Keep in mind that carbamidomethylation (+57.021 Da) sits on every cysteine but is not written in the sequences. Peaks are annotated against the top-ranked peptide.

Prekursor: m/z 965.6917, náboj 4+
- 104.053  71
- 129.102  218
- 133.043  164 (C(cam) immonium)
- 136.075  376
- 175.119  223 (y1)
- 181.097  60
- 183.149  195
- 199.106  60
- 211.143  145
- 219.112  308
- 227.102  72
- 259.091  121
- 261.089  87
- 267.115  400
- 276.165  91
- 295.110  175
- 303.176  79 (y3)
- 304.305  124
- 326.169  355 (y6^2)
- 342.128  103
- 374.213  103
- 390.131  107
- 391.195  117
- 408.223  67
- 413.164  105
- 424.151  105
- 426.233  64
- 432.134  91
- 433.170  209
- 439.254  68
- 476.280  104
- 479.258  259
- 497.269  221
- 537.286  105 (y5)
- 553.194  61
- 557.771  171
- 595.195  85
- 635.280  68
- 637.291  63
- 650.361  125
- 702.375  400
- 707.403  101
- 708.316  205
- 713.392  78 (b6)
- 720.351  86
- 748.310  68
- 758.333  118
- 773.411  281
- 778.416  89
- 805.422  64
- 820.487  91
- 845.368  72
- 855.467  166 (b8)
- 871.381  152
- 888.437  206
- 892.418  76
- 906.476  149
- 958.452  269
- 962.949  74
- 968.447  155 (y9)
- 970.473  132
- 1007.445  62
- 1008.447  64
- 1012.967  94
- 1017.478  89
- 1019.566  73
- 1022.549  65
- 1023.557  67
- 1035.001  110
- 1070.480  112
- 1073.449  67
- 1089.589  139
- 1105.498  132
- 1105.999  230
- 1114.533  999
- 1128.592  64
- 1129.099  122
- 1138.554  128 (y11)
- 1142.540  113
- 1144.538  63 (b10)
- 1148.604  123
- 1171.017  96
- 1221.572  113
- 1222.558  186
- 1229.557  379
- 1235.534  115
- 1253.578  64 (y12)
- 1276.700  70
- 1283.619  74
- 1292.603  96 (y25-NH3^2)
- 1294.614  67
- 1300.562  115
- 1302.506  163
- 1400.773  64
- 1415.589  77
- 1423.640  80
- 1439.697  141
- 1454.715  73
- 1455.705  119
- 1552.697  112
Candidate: NIRLSEAACEDEDSASEGLGELFLDGLSTENPHGAR [0.90]
Modified residues: only the fixed ones
Molecular formula: C159H251N47O63S
Calculated mass: 3858.7603 Da
Error: -5.8 ppm
Matched intensity: 12%
Protein match: Tetratricopeptide repeat protein 4 (TTC4, O95801)
Location: 230-265
Organism: Homo sapiens
Order taken from the database: N1-E6, C9-E10, D11-L24, G26-L27, S28-E30, P32-H33, G34-A35
Looks chimeric with: YMEEMADTADAIEMATLDKEMAEER/3 at m/z 965.07, with 295.110 b2; 424.151 b3; 553.194 b4; 635.280 y5; 892.418 y7; 1007.445 y8; 1221.572 y10; 1552.697 y13

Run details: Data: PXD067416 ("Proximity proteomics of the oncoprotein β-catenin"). The sample was obtained from Homo sapiens. Sample conditions: strain: HEK293T; material: cells, streptavidin pull-down of biotinylated proteins; treatment: biotin; dose: 500 µM biotin; time: 3 h biotin labelling; medium: DMEM with 10% fetal bovine serum. The digesting enzyme was trypsin. Instrument: LTQ Orbitrap Velos (fragmentation by HCD).